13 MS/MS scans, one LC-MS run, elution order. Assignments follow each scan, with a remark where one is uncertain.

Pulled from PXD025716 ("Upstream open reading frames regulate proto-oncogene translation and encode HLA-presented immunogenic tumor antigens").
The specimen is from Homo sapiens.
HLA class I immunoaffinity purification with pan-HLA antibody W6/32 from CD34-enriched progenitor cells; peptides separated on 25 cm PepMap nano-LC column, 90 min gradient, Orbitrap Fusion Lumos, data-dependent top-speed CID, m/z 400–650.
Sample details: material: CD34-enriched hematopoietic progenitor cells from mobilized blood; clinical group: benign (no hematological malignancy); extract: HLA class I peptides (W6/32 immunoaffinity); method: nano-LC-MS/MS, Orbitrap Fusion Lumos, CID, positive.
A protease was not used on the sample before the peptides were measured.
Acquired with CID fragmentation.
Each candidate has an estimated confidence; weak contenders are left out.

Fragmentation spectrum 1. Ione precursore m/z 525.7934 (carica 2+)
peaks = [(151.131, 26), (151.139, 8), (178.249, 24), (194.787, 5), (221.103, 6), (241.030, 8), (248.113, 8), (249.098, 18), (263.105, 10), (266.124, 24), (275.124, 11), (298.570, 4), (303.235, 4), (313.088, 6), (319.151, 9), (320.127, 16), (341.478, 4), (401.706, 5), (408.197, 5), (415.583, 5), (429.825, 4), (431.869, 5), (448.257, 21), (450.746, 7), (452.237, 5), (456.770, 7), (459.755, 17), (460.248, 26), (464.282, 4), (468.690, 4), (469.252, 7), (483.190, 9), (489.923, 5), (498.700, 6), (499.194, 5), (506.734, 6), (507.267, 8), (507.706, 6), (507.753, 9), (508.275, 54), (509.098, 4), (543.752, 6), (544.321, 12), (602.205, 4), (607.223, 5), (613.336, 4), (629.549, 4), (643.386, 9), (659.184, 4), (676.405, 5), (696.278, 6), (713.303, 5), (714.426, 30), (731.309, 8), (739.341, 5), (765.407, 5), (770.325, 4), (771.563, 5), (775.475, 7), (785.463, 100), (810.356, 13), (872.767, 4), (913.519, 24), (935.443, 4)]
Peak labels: {"544.321": "y4", "643.386": "y5 +V", "714.426": "y6 +A", "785.463": "y7 +A", "913.519": "y8 +Q", "266.124": "b2 +HQ", "408.197": "b4 +AA", "507.267": "b5 +V", "460.248": "b8(2+) +RQQ", "248.113": "b2-H2O", "249.098": "b2-NH3", "319.151": "b3-H2O"}
Suggested sequence: HQAAVRQQL 99%

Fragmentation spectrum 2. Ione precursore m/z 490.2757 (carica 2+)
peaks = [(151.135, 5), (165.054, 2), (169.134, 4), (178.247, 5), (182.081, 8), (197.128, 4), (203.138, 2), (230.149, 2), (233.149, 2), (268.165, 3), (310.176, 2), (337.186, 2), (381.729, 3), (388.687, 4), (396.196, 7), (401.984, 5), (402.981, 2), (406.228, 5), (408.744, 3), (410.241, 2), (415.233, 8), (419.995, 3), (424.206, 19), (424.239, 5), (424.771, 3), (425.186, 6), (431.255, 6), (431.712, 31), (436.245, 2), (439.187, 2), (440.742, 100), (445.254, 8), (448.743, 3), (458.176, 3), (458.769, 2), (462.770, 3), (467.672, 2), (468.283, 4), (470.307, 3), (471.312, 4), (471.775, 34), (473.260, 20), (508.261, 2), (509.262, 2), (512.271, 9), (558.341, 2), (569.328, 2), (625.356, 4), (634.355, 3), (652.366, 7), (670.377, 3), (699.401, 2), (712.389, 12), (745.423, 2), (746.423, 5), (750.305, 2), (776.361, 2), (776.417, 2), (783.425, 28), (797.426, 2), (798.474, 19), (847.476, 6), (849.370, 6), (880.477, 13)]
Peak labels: {"182.081": "y1 +Y", "310.176": "y2 +K", "512.271": "y4 +TT", "625.356": "y5 +L", "712.389": "y6 +S", "783.425": "y7 +A", "880.477": "y8 +P", "440.742": "y8(2+)", "197.128": "b2 +VP", "268.165": "b3 +A", "468.283": "b5 +SL", "569.328": "b6 +T", "670.377": "b7 +T", "798.474": "b8 +K", "337.186": "b4-H2O", "652.366": "b7-H2O", "169.134": "a2", "230.149": "internal-TK"}
Suggested sequence: VPASLTTKY 99%

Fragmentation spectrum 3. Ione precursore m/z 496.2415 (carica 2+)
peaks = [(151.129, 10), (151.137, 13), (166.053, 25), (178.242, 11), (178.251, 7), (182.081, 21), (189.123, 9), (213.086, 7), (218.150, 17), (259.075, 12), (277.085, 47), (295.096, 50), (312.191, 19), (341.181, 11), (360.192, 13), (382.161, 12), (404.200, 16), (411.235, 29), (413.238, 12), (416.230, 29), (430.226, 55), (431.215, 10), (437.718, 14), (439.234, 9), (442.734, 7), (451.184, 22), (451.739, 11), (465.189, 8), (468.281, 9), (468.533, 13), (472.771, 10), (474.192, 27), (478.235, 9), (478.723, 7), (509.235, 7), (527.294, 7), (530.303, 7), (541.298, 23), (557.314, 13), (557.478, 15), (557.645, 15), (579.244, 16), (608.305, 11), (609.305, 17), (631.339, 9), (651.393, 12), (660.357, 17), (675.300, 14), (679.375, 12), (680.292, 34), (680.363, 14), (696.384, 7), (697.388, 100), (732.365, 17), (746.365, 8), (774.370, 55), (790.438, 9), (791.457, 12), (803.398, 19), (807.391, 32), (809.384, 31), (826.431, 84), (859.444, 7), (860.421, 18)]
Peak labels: {"166.053": "y1 +M(ox)", "295.096": "y2 +E", "451.184": "y4 +GV", "579.244": "y5 +Q", "680.292": "y6 +T", "312.191": "b3 +TPI", "413.238": "b4 +T", "541.298": "b5 +Q", "697.388": "b7 +GV", "826.431": "b8 +E", "277.085": "y2-H2O", "679.375": "b7-H2O", "680.363": "b7-NH3"}
Suggested sequence: TPITQGVEM(ox) 99%

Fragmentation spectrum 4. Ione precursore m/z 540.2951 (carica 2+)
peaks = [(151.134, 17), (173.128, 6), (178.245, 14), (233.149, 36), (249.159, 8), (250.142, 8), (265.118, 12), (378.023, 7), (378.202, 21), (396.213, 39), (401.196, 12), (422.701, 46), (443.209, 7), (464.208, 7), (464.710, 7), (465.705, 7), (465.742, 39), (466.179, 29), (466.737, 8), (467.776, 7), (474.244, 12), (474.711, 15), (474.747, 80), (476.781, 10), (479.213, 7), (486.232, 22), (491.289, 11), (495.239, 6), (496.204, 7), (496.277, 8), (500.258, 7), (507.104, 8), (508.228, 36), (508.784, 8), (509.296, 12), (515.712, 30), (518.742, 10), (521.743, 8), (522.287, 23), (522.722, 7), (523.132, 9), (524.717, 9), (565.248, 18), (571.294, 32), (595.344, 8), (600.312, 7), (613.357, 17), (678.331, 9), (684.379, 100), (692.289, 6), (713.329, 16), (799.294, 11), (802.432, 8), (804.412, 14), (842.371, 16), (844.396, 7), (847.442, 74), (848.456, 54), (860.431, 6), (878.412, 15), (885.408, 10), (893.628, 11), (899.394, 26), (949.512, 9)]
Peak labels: {"233.149": "y2 +TL", "396.213": "y3 +Y", "509.296": "y4 +L", "500.258": "b4", "571.294": "b5 +A", "684.379": "b6 +L", "847.442": "b7 +Y", "474.747": "b8(2+) +T", "378.202": "y3-H2O", "491.289": "y4-H2O", "465.742": "b8-H2O(2+)"}
Suggested sequence: NRQTALYTL 99%
Another precursor seems to contribute: QPMEVQEGY (2+), giving y4 496.204, b6 713.329, b7 842.371, b8 899.394

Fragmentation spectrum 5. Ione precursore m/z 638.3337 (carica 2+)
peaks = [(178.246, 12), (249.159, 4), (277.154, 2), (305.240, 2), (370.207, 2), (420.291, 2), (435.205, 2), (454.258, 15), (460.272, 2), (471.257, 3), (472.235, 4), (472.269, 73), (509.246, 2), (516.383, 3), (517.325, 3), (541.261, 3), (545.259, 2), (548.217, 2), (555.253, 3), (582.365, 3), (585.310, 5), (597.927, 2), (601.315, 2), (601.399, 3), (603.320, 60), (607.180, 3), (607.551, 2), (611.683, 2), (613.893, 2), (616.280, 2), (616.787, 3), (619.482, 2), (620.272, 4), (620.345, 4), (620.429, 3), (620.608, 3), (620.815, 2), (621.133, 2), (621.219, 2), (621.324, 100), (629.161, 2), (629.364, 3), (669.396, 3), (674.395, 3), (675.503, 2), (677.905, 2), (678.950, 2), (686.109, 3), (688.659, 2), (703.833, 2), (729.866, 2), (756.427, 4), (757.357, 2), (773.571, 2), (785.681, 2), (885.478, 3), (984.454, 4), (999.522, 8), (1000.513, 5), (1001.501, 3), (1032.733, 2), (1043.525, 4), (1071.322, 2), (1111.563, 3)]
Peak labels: {"370.207": "y3 +HTL", "582.365": "y5 +VL", "669.396": "y6 +S", "756.427": "y7 +S", "885.478": "y8 +E", "999.522": "y9 +N", "277.154": "b2 +YL", "1043.525": "b9", "249.159": "a2"}
Suggested sequence: YLNESSVLHTL 90%

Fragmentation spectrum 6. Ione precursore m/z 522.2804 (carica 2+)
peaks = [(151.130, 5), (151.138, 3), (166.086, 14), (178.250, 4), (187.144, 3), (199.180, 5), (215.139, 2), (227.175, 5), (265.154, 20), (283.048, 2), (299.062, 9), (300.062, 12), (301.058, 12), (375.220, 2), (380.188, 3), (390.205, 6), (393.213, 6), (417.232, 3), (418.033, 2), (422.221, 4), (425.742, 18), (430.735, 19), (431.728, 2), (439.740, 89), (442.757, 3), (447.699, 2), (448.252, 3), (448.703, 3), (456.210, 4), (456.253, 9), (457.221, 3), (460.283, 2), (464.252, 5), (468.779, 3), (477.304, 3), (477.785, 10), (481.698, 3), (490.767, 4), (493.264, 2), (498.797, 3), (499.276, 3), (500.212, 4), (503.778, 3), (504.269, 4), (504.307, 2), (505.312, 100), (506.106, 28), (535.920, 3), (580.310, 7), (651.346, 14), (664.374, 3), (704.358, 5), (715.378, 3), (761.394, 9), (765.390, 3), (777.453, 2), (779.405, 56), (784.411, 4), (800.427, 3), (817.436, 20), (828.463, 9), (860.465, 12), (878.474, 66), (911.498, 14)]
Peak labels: {"166.086": "y1 +F", "265.154": "y2 +V", "393.213": "y3 +Q", "464.252": "y4 +A", "664.374": "y6 +SL", "777.453": "y7 +I", "380.188": "b3 +EHI", "580.310": "b5 +SL", "651.346": "b6 +A", "779.405": "b7 +Q", "390.205": "b7(2+)", "878.474": "b8 +V", "439.740": "b8(2+)", "761.394": "b7-H2O", "860.465": "b8-H2O", "430.735": "b8-H2O(2+)"}
Suggested sequence: EHISLAQVF 99%

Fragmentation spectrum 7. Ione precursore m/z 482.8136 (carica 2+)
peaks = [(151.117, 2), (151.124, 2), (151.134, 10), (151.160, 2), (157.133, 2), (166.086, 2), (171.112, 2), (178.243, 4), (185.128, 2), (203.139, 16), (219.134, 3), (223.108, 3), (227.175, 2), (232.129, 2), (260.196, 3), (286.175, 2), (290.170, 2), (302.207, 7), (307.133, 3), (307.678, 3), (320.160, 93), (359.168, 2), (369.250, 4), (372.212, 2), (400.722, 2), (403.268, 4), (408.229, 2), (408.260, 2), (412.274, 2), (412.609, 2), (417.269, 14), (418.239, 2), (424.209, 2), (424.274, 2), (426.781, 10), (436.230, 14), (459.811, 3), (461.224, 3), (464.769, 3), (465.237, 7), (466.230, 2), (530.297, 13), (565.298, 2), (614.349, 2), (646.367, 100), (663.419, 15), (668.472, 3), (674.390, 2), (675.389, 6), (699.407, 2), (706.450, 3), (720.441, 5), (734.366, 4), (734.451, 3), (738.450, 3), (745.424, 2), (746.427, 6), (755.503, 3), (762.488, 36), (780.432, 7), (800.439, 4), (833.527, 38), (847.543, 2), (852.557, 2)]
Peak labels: {"203.139": "y2 +AL", "302.207": "y3 +V", "738.450": "y7", "227.175": "b2 +LL", "663.419": "b6", "762.488": "b7 +V", "833.527": "b8 +A", "417.269": "b8(2+)", "185.128": "y2-H2O", "720.441": "y7-H2O", "408.260": "b8-H2O(2+)"}
Suggested sequence: LLSHVIVAL 98%
Another precursor seems to contribute: NHALPLPGF (2+), giving y1 166.086, y2 223.108, y3 320.160, b4 436.230, y5 530.297, b6 646.367, b8 800.439

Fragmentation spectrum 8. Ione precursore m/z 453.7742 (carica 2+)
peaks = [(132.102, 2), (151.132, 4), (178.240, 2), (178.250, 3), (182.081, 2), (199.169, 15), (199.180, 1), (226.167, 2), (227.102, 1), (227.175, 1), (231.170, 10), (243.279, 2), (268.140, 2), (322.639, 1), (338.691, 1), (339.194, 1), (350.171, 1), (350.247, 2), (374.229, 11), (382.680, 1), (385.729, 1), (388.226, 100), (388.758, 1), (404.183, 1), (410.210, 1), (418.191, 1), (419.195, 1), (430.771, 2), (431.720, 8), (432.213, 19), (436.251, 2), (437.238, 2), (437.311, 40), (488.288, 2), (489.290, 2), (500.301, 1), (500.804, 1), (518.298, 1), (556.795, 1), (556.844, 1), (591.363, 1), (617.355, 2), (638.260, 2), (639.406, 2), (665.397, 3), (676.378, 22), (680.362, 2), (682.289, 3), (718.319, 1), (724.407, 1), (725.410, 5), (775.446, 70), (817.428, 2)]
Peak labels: {"132.102": "y1 +L", "231.170": "y2 +V", "639.406": "y6", "268.140": "b2 +(pyro)-QR", "676.378": "b6", "338.691": "b6(2+)", "775.446": "b7 +V", "388.226": "b7(2+)"}
Suggested sequence: (pyro)-QRPPTIVL 85%

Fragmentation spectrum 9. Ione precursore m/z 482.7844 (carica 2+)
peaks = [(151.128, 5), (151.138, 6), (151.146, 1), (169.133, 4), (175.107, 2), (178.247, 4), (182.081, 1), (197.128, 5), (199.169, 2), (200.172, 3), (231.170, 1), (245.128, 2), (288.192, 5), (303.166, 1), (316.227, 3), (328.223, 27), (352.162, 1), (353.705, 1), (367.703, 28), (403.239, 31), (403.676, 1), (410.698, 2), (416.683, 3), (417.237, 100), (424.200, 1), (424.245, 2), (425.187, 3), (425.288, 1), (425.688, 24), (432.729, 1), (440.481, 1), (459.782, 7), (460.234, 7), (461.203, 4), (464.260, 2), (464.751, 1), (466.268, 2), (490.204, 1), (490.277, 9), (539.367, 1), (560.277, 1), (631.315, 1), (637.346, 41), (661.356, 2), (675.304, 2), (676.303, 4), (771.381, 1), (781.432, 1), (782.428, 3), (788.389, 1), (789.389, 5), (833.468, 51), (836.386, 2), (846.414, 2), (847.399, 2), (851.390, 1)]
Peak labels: {"231.170": "y2 +VL", "328.223": "y3 +P", "490.277": "b4", "637.346": "b5 +F", "367.703": "b6(2+) +P", "833.468": "b7 +V", "417.237": "b7(2+)", "169.133": "internal-PV-CO", "197.128": "internal-PV", "245.128": "internal-FP"}
Suggested sequence: YRGIFPVL 99%

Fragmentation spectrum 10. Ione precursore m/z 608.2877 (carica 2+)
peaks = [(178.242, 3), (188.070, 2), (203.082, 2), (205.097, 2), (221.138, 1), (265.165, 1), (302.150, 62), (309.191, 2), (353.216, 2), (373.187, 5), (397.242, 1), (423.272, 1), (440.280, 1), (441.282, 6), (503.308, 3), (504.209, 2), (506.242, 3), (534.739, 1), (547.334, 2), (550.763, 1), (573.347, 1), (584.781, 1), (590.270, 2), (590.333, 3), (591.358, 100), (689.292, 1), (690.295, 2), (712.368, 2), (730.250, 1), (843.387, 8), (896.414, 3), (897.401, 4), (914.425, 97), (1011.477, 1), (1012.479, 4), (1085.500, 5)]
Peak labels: {"205.097": "y1 +W", "302.150": "y2 +P", "373.187": "y3 +A", "712.368": "y6 +PEL", "504.209": "b4", "843.387": "b7 +PEL", "914.425": "b8 +A", "1011.477": "b9 +P", "896.414": "b8-H2O", "897.401": "b8-NH3"}
Suggested sequence: NPYEPELAPW 90%

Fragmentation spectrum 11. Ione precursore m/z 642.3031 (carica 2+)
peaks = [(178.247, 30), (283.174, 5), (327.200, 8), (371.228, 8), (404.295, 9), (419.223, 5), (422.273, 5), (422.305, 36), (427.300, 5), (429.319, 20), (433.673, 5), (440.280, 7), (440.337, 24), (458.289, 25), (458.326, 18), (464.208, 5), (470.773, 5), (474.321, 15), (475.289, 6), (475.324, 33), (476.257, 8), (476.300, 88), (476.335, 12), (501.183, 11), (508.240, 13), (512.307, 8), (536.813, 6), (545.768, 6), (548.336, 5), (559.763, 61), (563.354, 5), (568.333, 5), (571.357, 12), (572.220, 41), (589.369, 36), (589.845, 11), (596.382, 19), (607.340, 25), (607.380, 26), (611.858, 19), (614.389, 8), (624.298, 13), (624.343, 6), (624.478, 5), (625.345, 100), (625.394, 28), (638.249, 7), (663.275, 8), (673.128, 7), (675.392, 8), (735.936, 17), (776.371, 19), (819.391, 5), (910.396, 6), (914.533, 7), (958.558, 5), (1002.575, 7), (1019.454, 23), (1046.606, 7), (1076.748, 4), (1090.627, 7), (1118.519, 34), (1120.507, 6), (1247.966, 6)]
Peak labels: {"508.240": "y4", "910.396": "y7 +DTW", "776.371": "b6", "1019.454": "b8 +DQ", "1118.519": "b9 +V"}
Suggested sequence: M(ox)LLDTWDQVF 90%

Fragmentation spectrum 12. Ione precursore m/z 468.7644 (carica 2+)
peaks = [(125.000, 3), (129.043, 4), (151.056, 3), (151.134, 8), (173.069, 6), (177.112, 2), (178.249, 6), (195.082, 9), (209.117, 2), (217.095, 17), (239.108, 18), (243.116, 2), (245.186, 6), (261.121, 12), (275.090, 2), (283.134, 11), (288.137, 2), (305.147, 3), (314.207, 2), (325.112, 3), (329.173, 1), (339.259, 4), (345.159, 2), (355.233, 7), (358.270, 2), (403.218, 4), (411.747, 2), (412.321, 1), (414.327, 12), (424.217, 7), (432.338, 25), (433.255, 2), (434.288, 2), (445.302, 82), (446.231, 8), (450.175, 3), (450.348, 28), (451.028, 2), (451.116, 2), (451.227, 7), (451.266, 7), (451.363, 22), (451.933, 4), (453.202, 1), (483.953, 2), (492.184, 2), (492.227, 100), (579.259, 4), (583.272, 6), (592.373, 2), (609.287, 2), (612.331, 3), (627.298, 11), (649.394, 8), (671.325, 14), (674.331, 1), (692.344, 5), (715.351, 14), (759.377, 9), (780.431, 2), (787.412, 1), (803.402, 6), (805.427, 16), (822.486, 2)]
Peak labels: {"245.186": "y2 +LL", "358.270": "y3 +I", "445.302": "y4 +S", "592.373": "y5 +F", "649.394": "y6 +G", "780.431": "y7 +M", "288.137": "b3 +GVM", "345.159": "b4 +G", "492.227": "b5 +F", "579.259": "b6 +S", "692.344": "b7 +I", "805.427": "b8 +L", "674.331": "b7-H2O", "787.412": "b8-H2O", "314.207": "internal-SIL"}
Suggested sequence: GVMGFSILL 95%

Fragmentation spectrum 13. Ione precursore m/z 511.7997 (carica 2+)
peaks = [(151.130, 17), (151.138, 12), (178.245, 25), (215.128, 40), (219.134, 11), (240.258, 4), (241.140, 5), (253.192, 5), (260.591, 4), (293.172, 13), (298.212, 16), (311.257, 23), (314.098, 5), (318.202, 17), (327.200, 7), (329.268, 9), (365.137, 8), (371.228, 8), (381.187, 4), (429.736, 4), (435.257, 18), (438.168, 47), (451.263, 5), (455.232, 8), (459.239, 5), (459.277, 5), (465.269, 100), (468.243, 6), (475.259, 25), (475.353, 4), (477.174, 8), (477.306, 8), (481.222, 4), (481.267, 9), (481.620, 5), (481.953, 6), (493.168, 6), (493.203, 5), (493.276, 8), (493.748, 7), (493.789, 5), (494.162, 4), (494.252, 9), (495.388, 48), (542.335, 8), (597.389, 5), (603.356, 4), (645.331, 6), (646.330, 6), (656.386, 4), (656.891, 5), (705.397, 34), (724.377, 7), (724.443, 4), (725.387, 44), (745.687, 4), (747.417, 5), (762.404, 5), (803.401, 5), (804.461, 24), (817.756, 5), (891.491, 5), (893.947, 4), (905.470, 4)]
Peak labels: {"219.134": "y2 +SL", "318.202": "y3 +V", "481.267": "y4 +Y", "725.387": "y6 +PF", "298.212": "b3 +AIL", "542.335": "b5 +PF", "705.397": "b6 +Y", "804.461": "b7 +V", "891.491": "b8 +S"}
Suggested sequence: AILPFYVSL 50%; ALLPFYVSL 50%